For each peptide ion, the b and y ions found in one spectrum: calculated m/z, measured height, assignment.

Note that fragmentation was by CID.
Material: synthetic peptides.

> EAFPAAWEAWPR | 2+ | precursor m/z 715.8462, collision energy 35
m/z 272.172 | i 260 | label y2,
m/z 348.155 | i 100 | label b3,
m/z 458.251 | i 260 | label y3,
m/z 516.245 | i 30 | label b5,
m/z 529.288 | i 100 | label y4,
m/z 542.272 | i 1000 | label y9++,
m/z 587.282 | i 150 | label b6,
m/z 615.806 | i 440 | label y10++,
m/z 658.331 | i 320 | label y5,
m/z 773.362 | i 120 | label b7,
m/z 844.410 | i 370 | label y6,
m/z 902.404 | i 50 | label b8,
m/z 915.447 | i 150 | label y7,
m/z 973.441 | i 180 | label b9,
m/z 986.484 | i 50 | label y8,
m/z 1083.537 | i 810 | label y9,
m/z 1159.521 | i 320 | label b10,
m/z 1230.605 | i 30 | label y10,
m/z 1256.573 | i 10 | label b11

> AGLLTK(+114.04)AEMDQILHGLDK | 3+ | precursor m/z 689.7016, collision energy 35
m/z 242.150 | i 100 | label b3,
m/z 262.140 | i 50 | label y2,
m/z 285.156 | i 30 | label y5++,
m/z 341.698 | i 20 | label y6++,
m/z 355.234 | i 60 | label b4,
m/z 375.224 | i 30 | label y3,
m/z 385.232 | i 10 | label b7++,
m/z 398.240 | i 10 | label y7++,
m/z 432.245 | i 160 | label y4,
m/z 449.753 | i 20 | label b8++,
m/z 456.282 | i 50 | label b5,
m/z 462.269 | i 80 | label y8++,
m/z 515.273 | i 20 | label b9++,
m/z 519.783 | i 50 | label y9++,
m/z 569.304 | i 160 | label y5,
m/z 585.303 | i 130 | label y10++,
m/z 636.816 | i 80 | label b11++,
m/z 649.824 | i 140 | label y11++,
m/z 682.388 | i 160 | label y6,
m/z 698.420 | i 30 | label b6,
m/z 749.900 | i 30 | label b13++,
m/z 769.457 | i 60 | label b7,
m/z 795.472 | i 90 | label y7,
m/z 806.412 | i 470 | label y13++,
m/z 818.430 | i 90 | label b14++,
m/z 846.941 | i 50 | label b15++,
m/z 856.935 | i 650 | label y14++,
m/z 898.499 | i 220 | label b8,
m/z 903.483 | i 70 | label b16++,
m/z 913.477 | i 1000 | label y15++,
m/z 923.531 | i 70 | label y8,
m/z 960.996 | i 140 | label b17++,
m/z 970.019 | i 100 | label y16++,
m/z 998.530 | i 50 | label y17++,
m/z 1029.540 | i 10 | label b9,
m/z 1038.558 | i 40 | label y9,
m/z 1144.567 | i 60 | label b10,
m/z 1169.598 | i 20 | label y10,
m/z 1298.641 | i 10 | label y11,
m/z 1369.678 | i 20 | label y12

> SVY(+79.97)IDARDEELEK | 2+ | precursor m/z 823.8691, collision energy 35
m/z 276.155 | i 90 | label y2,
m/z 389.239 | i 290 | label y3,
m/z 430.137 | i 540 | label b3,
m/z 443.197 | i 20 | label b7++,
m/z 459.730 | i 20 | label y7++,
m/z 495.249 | i 120 | label y8++,
m/z 500.710 | i 150 | label b8++,
m/z 518.282 | i 210 | label y4,
m/z 543.221 | i 150 | label b4,
m/z 552.762 | i 50 | label y9++,
m/z 565.232 | i 100 | label b9++,
m/z 609.304 | i 100 | label y10++,
m/z 629.753 | i 390 | label b10++,
m/z 647.325 | i 480 | label y5,
m/z 658.248 | i 390 | label b5,
m/z 686.295 | i 90 | label b11++,
m/z 729.286 | i 110 | label b6,
m/z 730.819 | i 720 | label y11++,
m/z 762.352 | i 340 | label y6,
m/z 780.353 | i 240 | label y12++,
m/z 885.387 | i 280 | label b7,
m/z 918.453 | i 180 | label y7,
m/z 989.490 | i 1000 | label y8,
m/z 1000.414 | i 870 | label b8,
m/z 1104.517 | i 520 | label y9,
m/z 1129.456 | i 440 | label b9,
m/z 1217.601 | i 240 | label y10,
m/z 1258.499 | i 710 | label b10,
m/z 1371.583 | i 630 | label b11,
m/z 1460.630 | i 80 | label y11,
m/z 1500.625 | i 730 | label b12

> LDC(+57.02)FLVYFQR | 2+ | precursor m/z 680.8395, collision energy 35
m/z 229.118 | i 30 | label b2,
m/z 303.178 | i 110 | label y2,
m/z 356.692 | i 10 | label y5++,
m/z 389.149 | i 110 | label b3,
m/z 450.246 | i 400 | label y3,
m/z 536.217 | i 130 | label b4,
m/z 566.784 | i 190 | label y8++,
m/z 613.309 | i 1000 | label y4,
m/z 624.298 | i 100 | label y9++,
m/z 649.301 | i 470 | label b5,
m/z 712.378 | i 480 | label y5,
m/z 748.370 | i 510 | label b6,
m/z 825.462 | i 250 | label y6,
m/z 911.433 | i 220 | label b7,
m/z 972.530 | i 170 | label y7,
m/z 1058.502 | i 80 | label b8,
m/z 1132.561 | i 30 | label y8,
m/z 1186.560 | i 110 | label b9

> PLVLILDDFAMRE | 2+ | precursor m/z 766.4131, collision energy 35
m/z 304.162 | i 70 | label y2,
m/z 310.213 | i 200 | label b3,
m/z 423.297 | i 280 | label b4,
m/z 435.202 | i 120 | label y3,
m/z 506.239 | i 140 | label y4,
m/z 536.381 | i 340 | label b5,
m/z 649.465 | i 280 | label b6,
m/z 653.308 | i 210 | label y5,
m/z 661.345 | i 10 | label y11++,
m/z 692.886 | i 1000 | label b12++,
m/z 717.887 | i 10 | label y12++,
m/z 879.519 | i 80 | label b8,
m/z 883.361 | i 550 | label y7,
m/z 996.445 | i 810 | label y8,
m/z 1026.587 | i 70 | label b9,
m/z 1097.624 | i 100 | label b10,
m/z 1109.530 | i 370 | label y9,
m/z 1222.614 | i 220 | label y10,
m/z 1228.665 | i 70 | label b11,
m/z 1321.682 | i 130 | label y11

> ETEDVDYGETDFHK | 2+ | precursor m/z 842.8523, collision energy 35
m/z 431.240 | i 50 | label y3,
m/z 475.167 | i 30 | label b4,
m/z 498.725 | i 10 | label y8++,
m/z 546.267 | i 60 | label y4,
m/z 556.238 | i 150 | label y9++,
m/z 574.235 | i 30 | label b5,
m/z 605.772 | i 60 | label y10++,
m/z 647.315 | i 100 | label y5,
m/z 663.286 | i 50 | label y11++,
m/z 689.262 | i 60 | label b6,
m/z 727.807 | i 80 | label y12++,
m/z 769.799 | i 20 | label b13++,
m/z 776.357 | i 60 | label y6,
m/z 778.331 | i 60 | label y13++,
m/z 833.379 | i 1000 | label y7,
m/z 852.326 | i 10 | label b7,
m/z 909.347 | i 10 | label b8,
m/z 996.442 | i 390 | label y8,
m/z 1038.390 | i 30 | label b9,
m/z 1111.469 | i 500 | label y9,
m/z 1139.438 | i 10 | label b10,
m/z 1210.537 | i 110 | label y10,
m/z 1254.464 | i 30 | label b11,
m/z 1325.564 | i 60 | label y11,
m/z 1401.533 | i 10 | label b12,
m/z 1454.607 | i 20 | label y12,
m/z 1538.592 | i 40 | label b13

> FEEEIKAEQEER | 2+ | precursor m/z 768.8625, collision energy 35
m/z 277.118 | i 140 | label b2,
m/z 304.162 | i 120 | label y2,
m/z 406.161 | i 100 | label b3,
m/z 424.213 | i 10 | label b7++,
m/z 433.204 | i 40 | label y3,
m/z 445.222 | i 40 | label y7++,
m/z 501.764 | i 120 | label y8++,
m/z 535.203 | i 280 | label b4,
m/z 561.263 | i 220 | label y4,
m/z 566.286 | i 70 | label y9++,
m/z 630.807 | i 590 | label y10++,
m/z 648.288 | i 120 | label b5,
m/z 690.305 | i 330 | label y5,
m/z 695.328 | i 90 | label y11++,
m/z 761.342 | i 810 | label y6,
m/z 776.383 | i 10 | label b6,
m/z 847.420 | i 130 | label b7,
m/z 889.437 | i 1000 | label y7,
m/z 976.462 | i 100 | label b8,
m/z 1002.521 | i 400 | label y8,
m/z 1104.521 | i 30 | label b9,
m/z 1131.564 | i 120 | label y9,
m/z 1233.563 | i 80 | label b10,
m/z 1260.607 | i 90 | label y10,
m/z 1362.606 | i 60 | label b11

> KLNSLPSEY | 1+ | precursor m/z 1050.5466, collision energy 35
m/z 356.229 | i 30 | label b3,
m/z 398.156 | i 20 | label y3,
m/z 443.261 | i 30 | label b4,
m/z 495.209 | i 340 | label y4,
m/z 556.345 | i 1000 | label b5,
m/z 608.293 | i 70 | label y5,
m/z 653.398 | i 40 | label b6,
m/z 695.325 | i 20 | label y6,
m/z 740.430 | i 80 | label b7,
m/z 809.368 | i 20 | label y7,
m/z 869.473 | i 730 | label b8,
m/z 922.452 | i 80 | label y8

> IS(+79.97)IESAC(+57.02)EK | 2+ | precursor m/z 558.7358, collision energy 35
m/z 254.115 | i 20 | label y4++,
m/z 276.155 | i 70 | label y2,
m/z 281.090 | i 250 | label b2,
m/z 297.631 | i 50 | label y5++,
m/z 362.153 | i 10 | label y6++,
m/z 394.174 | i 50 | label b3,
m/z 418.695 | i 120 | label y7++,
m/z 436.186 | i 310 | label y3,
m/z 507.223 | i 270 | label y4,
m/z 523.216 | i 410 | label b4,
m/z 594.255 | i 1000 | label y5,
m/z 610.248 | i 30 | label b5,
m/z 681.286 | i 20 | label b6,
m/z 723.298 | i 810 | label y6,
m/z 836.382 | i 600 | label y7,
m/z 841.316 | i 20 | label b7,
m/z 970.359 | i 60 | label b8,
m/z 1003.380 | i 220 | label y8

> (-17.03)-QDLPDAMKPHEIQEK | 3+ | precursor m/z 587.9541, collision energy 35
m/z 323.674 | i 28 | label y5++,
m/z 440.730 | i 83 | label y7++,
m/z 504.777 | i 139 | label y8++,
m/z 517.298 | i 56 | label y4,
m/z 552.230 | i 56 | label b5,
m/z 558.761 | i 28 | label b10++,
m/z 570.298 | i 222 | label y9++,
m/z 605.816 | i 389 | label y10++,
m/z 623.267 | i 56 | label b6,
m/z 646.341 | i 56 | label y5,
m/z 663.330 | i 444 | label y11++,
m/z 711.856 | i 1000 | label y12++,
m/z 808.375 | i 56 | label b14++,
m/z 880.452 | i 167 | label y7

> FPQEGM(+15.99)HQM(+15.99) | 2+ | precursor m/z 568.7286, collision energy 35
m/z 166.053 | i 30 | label y1,
m/z 245.128 | i 70 | label b2,
m/z 294.112 | i 60 | label y2,
m/z 318.117 | i 20 | label y5++,
m/z 373.187 | i 50 | label b3,
m/z 422.176 | i 20 | label b7++,
m/z 431.171 | i 140 | label y3,
m/z 446.668 | i 120 | label y7++,
m/z 486.206 | i 480 | label b8++,
m/z 495.194 | i 1000 | label y8++,
m/z 502.230 | i 120 | label b4,
m/z 559.251 | i 540 | label b5,
m/z 578.206 | i 20 | label y4,
m/z 635.228 | i 170 | label y5,
m/z 706.286 | i 30 | label b6,
m/z 764.270 | i 140 | label y6,
m/z 843.345 | i 140 | label b7,
m/z 892.329 | i 90 | label y7,
m/z 971.404 | i 80 | label b8,
m/z 989.382 | i 20 | label y8

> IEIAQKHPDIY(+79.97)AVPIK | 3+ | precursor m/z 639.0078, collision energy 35
m/z 243.134 | i 150 | label b2,
m/z 356.218 | i 30 | label b3,
m/z 357.250 | i 140 | label y3,
m/z 410.737 | i 10 | label b7++,
m/z 427.255 | i 20 | label b4,
m/z 442.238 | i 30 | label y7++,
m/z 516.777 | i 140 | label b9++,
m/z 527.355 | i 20 | label y5,
m/z 548.278 | i 520 | label y9++,
m/z 555.314 | i 20 | label b5,
m/z 573.319 | i 20 | label b10++,
m/z 616.807 | i 60 | label y10++,
m/z 680.855 | i 90 | label y11++,
m/z 683.409 | i 10 | label b6,
m/z 694.834 | i 20 | label b11++,
m/z 730.353 | i 140 | label b12++,
m/z 744.884 | i 40 | label y12++,
m/z 770.385 | i 50 | label y6,
m/z 779.887 | i 510 | label b13++,
m/z 820.468 | i 20 | label b7,
m/z 828.413 | i 70 | label b14++,
m/z 836.945 | i 1000 | label y14++,
m/z 883.469 | i 100 | label y7,
m/z 884.955 | i 60 | label b15++,
m/z 901.466 | i 110 | label y15++,
m/z 998.496 | i 20 | label y8,
m/z 1095.549 | i 80 | label y9,
m/z 1232.608 | i 30 | label y10

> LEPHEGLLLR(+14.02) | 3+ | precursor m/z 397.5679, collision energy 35
m/z 243.134 | i 280 | label b2,
m/z 302.219 | i 20 | label y2,
m/z 303.648 | i 10 | label b5++,
m/z 388.701 | i 10 | label b7++,
m/z 415.303 | i 20 | label y3,
m/z 426.259 | i 30 | label y7++,
m/z 474.785 | i 1000 | label y8++,
m/z 539.306 | i 40 | label y9++,
m/z 585.408 | i 20 | label y5,
m/z 714.451 | i 20 | label y6